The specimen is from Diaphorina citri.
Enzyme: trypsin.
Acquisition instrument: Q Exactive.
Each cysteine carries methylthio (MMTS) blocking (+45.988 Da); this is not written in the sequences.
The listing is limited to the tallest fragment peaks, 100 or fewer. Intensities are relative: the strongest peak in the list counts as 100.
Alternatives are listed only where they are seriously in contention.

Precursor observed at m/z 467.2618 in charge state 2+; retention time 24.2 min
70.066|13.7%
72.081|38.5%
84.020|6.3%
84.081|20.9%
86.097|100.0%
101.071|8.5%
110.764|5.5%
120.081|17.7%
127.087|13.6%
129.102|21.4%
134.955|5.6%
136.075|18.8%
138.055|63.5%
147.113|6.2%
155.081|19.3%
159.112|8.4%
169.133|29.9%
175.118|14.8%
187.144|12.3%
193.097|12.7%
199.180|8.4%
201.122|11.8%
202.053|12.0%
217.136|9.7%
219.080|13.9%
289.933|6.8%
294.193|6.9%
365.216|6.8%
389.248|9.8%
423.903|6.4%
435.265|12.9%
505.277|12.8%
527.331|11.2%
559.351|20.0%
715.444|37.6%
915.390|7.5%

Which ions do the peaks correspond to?
72.081 -> imm. V | 86.097 -> imm. L/I | 155.081 -> b2-CH4SO | 175.118 -> y1 | 219.080 -> b2 | 389.248 -> y3 | 435.265 -> precursor-CH4SO²⁺ | 559.351 -> y5 | 715.444 -> y7

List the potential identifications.
AM[+15.9949]GVGLITR, probable, 95%

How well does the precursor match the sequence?
Referenced to the computed m/z of 467.2629, the error is -2.5 ppm.

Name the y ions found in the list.
y1, y3, y5 and y7.

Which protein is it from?
Fatty acid-binding protein, muscle (LOC103523162, A0A1S3DRQ9), residues 24 to 32.